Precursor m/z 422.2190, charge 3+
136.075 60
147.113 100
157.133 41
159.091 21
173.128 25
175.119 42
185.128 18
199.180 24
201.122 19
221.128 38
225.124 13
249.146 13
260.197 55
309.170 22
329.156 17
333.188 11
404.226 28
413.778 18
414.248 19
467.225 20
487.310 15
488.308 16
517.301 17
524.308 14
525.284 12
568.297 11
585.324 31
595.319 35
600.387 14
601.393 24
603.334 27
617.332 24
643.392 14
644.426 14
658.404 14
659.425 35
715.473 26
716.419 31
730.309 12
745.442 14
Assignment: DGRPVSEYTIK
P(correct): 0.90
Mods: none | Elemental formula: C55H89N15O19 | Error: -8.5 ppm | Intensity explained: 26% | Backbone bonds with an ion: 5 of 10 | Residues whose order the peaks leave open: D1-R3, P4-V5, S6-E7, Y8-T9
Peak labels:
136.075 60 imm Y
147.113 100 y1
157.133 41 ?
159.091 21 ?
173.128 25 ?
175.119 42 ?
185.128 18 ?
199.180 24 ?
201.122 19 ?
221.128 38 ?
225.124 13 ?
249.146 13 ?
260.197 55 y2
309.170 22 ?
329.156 17 b3
333.188 11 ?
404.226 28 ?
413.778 18 ?
414.248 19 ?
467.225 20 ?
487.310 15 ?
488.308 16 ?
517.301 17 ?
524.308 14 y4
525.284 12 b5
568.297 11 ?
585.324 31 ?
595.319 35 ?
600.387 14 ?
601.393 24 ?
603.334 27 ?
617.332 24 ?
643.392 14 ?
644.426 14 ?
658.404 14 ?
659.425 35 ?
715.473 26 ?
716.419 31 ?
730.309 12 ?
745.442 14 ?

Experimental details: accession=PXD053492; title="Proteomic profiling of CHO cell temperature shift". The material is from Cricetulus griseus. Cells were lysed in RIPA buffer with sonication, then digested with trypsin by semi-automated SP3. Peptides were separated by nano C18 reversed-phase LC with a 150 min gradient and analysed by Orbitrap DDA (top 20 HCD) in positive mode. Experimental condition: strain: CHO-K1 (monoclonal antibody producing); material: cells; medium: SFM-II; treatment: 37 °C (no shift). Digestion enzyme: trypsin. Instrument and fragmentation method: Orbitrap Eclipse, HCD.